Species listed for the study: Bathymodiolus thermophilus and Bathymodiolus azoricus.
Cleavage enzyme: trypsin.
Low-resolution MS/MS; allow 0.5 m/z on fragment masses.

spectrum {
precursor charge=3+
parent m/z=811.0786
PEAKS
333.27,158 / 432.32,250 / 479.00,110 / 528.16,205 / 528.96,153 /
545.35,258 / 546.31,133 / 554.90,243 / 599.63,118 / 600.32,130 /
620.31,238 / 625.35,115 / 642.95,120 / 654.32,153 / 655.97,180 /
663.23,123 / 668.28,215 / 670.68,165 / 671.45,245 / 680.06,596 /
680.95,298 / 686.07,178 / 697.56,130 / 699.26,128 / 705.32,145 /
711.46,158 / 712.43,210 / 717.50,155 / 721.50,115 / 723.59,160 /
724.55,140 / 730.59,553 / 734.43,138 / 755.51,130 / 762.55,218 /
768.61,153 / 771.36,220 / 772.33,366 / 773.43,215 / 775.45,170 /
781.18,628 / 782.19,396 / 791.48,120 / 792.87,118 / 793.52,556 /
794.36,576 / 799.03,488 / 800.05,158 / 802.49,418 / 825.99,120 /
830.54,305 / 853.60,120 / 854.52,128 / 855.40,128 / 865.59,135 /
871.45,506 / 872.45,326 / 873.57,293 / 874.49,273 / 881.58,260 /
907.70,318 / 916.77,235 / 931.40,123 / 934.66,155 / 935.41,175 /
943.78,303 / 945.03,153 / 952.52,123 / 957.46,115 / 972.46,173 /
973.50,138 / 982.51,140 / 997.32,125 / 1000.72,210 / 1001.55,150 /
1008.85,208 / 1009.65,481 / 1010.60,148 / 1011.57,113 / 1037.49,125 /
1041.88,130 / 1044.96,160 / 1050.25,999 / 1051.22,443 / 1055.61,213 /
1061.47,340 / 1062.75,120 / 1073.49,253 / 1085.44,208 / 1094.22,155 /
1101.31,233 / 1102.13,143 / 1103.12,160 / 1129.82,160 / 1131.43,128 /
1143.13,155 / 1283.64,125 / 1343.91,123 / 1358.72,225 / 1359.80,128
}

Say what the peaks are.
333.27  y3
432.32  y4
545.35  y5
600.32  b6
654.32  b7-NH3
680.06  y13^2
686.07  b14^2
730.59  y14^2
772.33  b8
773.43  b8 13C
781.18  y15^2
830.54  y16^2
871.45  b9
872.45  b9 13C
916.77  y18^2
943.78  b19^2
972.46  b10
1050.25  b21^2
1061.47  y10
1073.49  b11
1143.13  b23^2
1358.72  y13
1359.80  y13 13C

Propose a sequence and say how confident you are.
DIADNAATVTTPAESTNTIIVDAK - secure, 99%